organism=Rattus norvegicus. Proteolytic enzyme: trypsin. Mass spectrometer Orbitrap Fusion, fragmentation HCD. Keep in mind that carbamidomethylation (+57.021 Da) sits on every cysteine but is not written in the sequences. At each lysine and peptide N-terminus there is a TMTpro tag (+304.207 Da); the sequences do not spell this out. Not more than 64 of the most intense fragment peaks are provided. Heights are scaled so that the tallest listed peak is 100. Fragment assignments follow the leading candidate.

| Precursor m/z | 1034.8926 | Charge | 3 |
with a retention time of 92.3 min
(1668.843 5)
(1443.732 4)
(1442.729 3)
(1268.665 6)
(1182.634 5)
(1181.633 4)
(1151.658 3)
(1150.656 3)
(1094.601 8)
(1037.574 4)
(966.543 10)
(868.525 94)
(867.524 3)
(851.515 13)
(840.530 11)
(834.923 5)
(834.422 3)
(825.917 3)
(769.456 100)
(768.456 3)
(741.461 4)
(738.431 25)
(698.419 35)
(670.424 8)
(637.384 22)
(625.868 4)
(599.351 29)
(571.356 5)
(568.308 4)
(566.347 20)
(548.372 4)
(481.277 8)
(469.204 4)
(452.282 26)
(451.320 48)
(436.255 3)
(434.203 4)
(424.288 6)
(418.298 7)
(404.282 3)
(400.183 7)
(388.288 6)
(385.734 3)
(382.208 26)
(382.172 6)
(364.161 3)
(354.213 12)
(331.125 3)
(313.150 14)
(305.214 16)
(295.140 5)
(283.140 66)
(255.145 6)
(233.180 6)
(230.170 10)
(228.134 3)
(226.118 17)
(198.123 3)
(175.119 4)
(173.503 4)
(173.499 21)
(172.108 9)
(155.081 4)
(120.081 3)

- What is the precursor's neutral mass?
  First m/z − 1.00728, then × 3: 3101.656 Da.

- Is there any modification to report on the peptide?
  Modifications to report: none.

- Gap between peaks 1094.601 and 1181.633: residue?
  Measured gap 87.032 versus residue mass 87.032: a match to serine (S).

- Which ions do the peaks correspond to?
  451.320 → y1
566.347 → y2
637.384 → y3
738.431 → y4
851.515 → y5
966.543 → y6
1037.574 → y7
1094.601 → y8
1181.633 → y9
1268.665 → y10
1442.729 → y12
834.422 → y14²⁺
452.282 → b1
599.351 → b2
698.419 → b3
769.456 → b4
868.525 → b5
1150.656 → b8
825.917 → y14-NH3²⁺
424.288 → a1
571.356 → a2
670.424 → a3
741.461 → a4
840.530 → a5
155.081 → int PG
198.123 → int PQ-CO
226.118 → int PQ
228.134 → int QV
283.140 → int PGQ
295.140 → int SPQ-H2O
313.150 → int SPQ
331.125 → int SGAD
382.208 → int VPGQ
400.183 → int SPQS
481.277 → int PGQVV
568.308 → int PGQVVS
120.081 → immonium F
305.214 → intact tag
834.923 → y14²⁺ M+1
1151.658 → b8 M+1
1182.634 → y9 M+1
1443.732 → y12 M+1

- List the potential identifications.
  FFVAVPGQVVSPQSSSSGADLTADK
ID confidence: almost certain